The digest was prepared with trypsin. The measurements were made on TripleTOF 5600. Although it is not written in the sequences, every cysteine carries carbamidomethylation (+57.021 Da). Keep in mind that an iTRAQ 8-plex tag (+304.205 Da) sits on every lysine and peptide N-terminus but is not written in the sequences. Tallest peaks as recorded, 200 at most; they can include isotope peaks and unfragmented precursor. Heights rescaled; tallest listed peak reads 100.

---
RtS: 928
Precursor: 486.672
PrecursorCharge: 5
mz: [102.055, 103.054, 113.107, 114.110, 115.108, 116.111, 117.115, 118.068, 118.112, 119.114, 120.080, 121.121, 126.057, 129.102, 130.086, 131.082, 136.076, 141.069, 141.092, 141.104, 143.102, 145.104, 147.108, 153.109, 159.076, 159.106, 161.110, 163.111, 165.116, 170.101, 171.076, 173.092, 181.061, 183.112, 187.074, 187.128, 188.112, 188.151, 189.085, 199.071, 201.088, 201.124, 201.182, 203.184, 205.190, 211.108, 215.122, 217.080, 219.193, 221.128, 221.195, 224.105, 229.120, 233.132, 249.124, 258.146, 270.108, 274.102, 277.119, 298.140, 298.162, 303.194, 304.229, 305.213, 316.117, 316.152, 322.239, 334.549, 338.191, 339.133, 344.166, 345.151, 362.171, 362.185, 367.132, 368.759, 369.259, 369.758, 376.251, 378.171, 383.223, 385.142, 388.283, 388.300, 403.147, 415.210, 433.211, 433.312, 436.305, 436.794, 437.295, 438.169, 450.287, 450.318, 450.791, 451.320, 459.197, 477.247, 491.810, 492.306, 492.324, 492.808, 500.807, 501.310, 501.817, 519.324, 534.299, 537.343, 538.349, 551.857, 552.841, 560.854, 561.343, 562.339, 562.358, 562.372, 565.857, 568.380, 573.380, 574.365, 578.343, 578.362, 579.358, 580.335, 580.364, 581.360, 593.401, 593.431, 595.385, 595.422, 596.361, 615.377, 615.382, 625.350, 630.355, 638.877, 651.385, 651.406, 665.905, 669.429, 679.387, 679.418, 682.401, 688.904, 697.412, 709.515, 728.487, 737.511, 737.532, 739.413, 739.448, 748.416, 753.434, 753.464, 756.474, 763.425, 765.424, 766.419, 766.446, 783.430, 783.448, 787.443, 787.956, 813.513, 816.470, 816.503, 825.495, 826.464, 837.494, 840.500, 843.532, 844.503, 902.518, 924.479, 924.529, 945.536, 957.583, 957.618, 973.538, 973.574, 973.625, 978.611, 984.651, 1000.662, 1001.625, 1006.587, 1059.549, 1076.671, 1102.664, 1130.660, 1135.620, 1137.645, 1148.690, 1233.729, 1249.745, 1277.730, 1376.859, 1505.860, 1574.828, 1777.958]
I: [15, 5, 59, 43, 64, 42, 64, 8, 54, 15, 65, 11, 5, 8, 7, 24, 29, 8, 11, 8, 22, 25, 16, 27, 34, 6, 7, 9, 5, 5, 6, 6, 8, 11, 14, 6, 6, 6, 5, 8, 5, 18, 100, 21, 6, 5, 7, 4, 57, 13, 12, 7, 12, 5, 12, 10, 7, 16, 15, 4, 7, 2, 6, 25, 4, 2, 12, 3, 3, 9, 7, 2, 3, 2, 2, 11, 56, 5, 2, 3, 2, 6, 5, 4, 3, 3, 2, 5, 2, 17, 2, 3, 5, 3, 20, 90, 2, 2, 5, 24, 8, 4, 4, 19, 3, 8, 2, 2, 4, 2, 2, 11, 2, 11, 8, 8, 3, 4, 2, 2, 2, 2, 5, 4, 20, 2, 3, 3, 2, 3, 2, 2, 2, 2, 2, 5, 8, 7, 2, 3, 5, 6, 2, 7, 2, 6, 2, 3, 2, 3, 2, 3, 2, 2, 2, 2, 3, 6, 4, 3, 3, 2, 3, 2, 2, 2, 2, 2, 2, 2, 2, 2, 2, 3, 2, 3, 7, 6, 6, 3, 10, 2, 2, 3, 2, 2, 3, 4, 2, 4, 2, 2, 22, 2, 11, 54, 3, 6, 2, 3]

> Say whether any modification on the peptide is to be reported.
No, there is none to report.

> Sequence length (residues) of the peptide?
It has 13 residues.

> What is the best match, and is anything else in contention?
KYTFEVESADAEK [99%]

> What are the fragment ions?
| m/z | ion |
|---|---|
| 102.055 | immonium E |
| 113.107 | reporter |
| 114.110 | reporter |
| 115.108 | reporter |
| 116.111 | reporter |
| 117.115 | reporter |
| 118.112 | reporter |
| 119.114 | reporter |
| 121.121 | reporter |
| 136.076 | immonium Y |
| 274.102 | int. SAD |
| 298.140 | int. VES-H2O |
| 305.213 | intact tag |
| 316.152 | int. VES |
| 369.259 | b1++ |
| 369.758 | b1++ M+1 |
| 403.147 | int. ESAD |
| 450.791 | b2++ |
| 451.320 | y1+ |
| 492.306 | b3-H2O++ |
| 492.808 | b3-H2O++ M+1 |
| 501.310 | b3++ |
| 562.358 | y2-H2O+ |
| 580.364 | y2+ |
| 630.355 | b5-H2O++ |
| 651.406 | y3+ |
| 688.904 | b6++ |
| 709.515 | a1+ |
| 737.511 | b1+ |
| 748.416 | y4-H2O+ |
| 753.434 | b7++ |
| 766.419 | y4+ |
| 924.479 | y6+ |
| 973.625 | a3+ |
| 1001.625 | b3+ |
| 1130.660 | b4-H2O+ |
| 1148.690 | b4+ |
| 1249.745 | a5+ |
| 1277.730 | b5+ |
| 1505.860 | b7+ |

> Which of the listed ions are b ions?
b1, b2, b3, b4, b5, b6 and b7.

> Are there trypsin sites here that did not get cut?
The sequence shows 1: after K1.

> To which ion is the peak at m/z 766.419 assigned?
The peak at m/z 766.419 belongs to y4+, i.e. the last 4 residues (DAEK), charge 1+.